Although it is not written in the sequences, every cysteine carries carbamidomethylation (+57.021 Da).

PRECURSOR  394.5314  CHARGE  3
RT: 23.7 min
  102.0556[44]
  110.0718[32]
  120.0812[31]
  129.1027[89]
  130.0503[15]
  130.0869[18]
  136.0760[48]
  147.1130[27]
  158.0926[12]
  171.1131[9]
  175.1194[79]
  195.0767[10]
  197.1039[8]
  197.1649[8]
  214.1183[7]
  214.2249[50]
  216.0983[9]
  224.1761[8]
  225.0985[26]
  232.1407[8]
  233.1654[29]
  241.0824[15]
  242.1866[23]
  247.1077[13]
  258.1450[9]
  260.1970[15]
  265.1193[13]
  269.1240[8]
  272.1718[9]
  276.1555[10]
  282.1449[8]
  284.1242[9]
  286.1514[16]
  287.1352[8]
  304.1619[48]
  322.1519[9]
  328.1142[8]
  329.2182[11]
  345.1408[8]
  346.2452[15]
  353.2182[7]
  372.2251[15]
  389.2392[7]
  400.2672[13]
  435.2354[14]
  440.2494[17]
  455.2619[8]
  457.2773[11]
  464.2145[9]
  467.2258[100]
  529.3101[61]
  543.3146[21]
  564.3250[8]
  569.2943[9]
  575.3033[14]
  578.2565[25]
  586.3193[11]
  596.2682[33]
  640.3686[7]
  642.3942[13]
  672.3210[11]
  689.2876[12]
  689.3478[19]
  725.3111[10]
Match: KLSQEEYER
Confidence in the match: near certain
Modified residues: none; Chemical formula: C50H80N14O19; Calculated mass: 1180.5724 Da; Error: -0.0 ppm; Matched intensity: 41%; Backbone bonds with an ion: 7 of 8; Protein's organism: Homo sapiens; Measured neutral mass: 1180.572 Da
Peak assignments: 102.0556 is imm E, 136.0760 is imm Y, 158.0926 is y1-17, 175.1194 is y1, 224.1761 is b2-18, 242.1866 is b2, 286.1514 is y2-18, 287.1352 is y2-17, 304.1619 is y2, 329.2182 is b3, 345.1408 is internal-SQE, 440.2494 is b4-17, 457.2773 is b4, 467.2258 is y3, 569.2943 is b5-17, 578.2565 is y4-18, 586.3193 is b5, 596.2682 is y4, 725.3111 is y5

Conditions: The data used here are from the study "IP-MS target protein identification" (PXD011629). Sample details: material: SDS-PAGE gel band of immunoprecipitate; treatment: immunoprecipitation with monoclonal antibody; extract: antibody pull-down, in-gel digest. The proteins were cleaved with trypsin. Peptides were fragmented with HCD.